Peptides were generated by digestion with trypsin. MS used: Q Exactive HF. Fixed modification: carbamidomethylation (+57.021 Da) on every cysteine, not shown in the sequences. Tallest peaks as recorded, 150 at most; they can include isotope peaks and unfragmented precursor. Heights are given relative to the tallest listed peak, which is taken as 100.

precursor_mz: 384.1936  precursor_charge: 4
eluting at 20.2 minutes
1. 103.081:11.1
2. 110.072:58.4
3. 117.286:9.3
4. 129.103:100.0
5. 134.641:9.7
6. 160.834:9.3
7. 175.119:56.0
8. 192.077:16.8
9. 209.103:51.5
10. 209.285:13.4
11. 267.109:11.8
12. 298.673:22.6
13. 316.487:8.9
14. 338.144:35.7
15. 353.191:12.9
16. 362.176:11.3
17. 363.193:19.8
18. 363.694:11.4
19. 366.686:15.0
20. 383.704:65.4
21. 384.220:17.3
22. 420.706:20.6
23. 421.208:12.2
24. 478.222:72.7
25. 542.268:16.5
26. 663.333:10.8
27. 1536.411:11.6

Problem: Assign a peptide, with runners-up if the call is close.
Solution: AHELKDDEHQRR - near certain

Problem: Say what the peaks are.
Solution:
- 110.072: immonium H
- 175.119: y1+
- 209.103: b2+
- 267.109: HE internal
- 298.673: y4++
- 338.144: b3+
- 363.193: y5++
- 363.694: y5++ iso1
- 420.706: y6++
- 421.208: y6++ iso1
- 478.222: y7++
- 542.268: y8++
- 663.333: y10++

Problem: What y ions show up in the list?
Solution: y1, y4, y5, y6, y7, y8 and y10.

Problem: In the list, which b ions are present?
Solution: b2 and b3.